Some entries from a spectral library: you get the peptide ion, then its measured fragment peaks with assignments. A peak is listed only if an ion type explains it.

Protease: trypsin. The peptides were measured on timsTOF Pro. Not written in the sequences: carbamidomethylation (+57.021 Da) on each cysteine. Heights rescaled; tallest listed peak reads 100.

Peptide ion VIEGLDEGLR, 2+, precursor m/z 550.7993
328.199 4 y3-NH3
345.220 9 y3
456.256 4 y4-H2O
474.267 35 y4
589.294 25 y5
702.379 12 y6
742.373 3 y7-NH3
759.395 61 y7
870.431 10 y8-H2O
888.439 100 y8
Reliability: confident, 99%